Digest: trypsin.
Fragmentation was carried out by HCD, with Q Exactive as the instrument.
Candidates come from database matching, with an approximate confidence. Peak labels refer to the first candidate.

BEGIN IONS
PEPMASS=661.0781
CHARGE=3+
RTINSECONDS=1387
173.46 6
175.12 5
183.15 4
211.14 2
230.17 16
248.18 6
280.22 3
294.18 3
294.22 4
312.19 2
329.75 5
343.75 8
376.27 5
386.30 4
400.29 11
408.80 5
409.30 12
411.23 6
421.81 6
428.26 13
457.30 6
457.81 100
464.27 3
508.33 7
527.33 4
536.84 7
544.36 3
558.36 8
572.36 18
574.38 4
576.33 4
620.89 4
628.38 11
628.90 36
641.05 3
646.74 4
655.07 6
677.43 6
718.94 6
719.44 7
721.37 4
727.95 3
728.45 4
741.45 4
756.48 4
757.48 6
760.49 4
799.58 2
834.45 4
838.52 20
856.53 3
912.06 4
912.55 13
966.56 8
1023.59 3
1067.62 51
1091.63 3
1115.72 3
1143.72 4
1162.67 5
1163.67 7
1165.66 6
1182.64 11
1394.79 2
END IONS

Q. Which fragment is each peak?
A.
175.12,y1 +R
428.26,y4 +PVG
527.33,y5 +V
628.38,y6 +T
741.45,y7 +I
838.52,y8 +P
966.56,y10 +GA
1067.62,y11 +T
1182.64,y12 +N(deam)
1394.79,y14 +VL
294.22,b1++ +(tmt)-K(tmt)
343.75,b2++ +V
799.58,b3 +L
400.29,b3++
457.81,b4++ +N(deam)
508.33,b5++ +T
536.84,b6++ +G
1143.72,b7 +A
572.36,b7++
620.89,b8++ +P
677.43,b9++ +I
727.95,b10++ +T
411.23,y4-NH3
718.94,b10-H2O++
719.44,b10-NH3++
1115.72,a7
655.07,precursor-H2O+++
183.15,int. PI-CO
211.14,int. PI
294.18,int. PIT-H2O
312.19,int. PIT
230.17,cleaved tag
728.45,b10++ isotope

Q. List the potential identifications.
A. (tmt)-K(tmt)VLN(deam)TGAPITVPVGR
Reliability: confident
Other contenders: none

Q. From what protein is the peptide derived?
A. ATP synthase subunit beta-1, mitochondrial (At5g08670, P83483), residues 149 to 163; the same sequence is also encoded elsewhere (other genes: 7).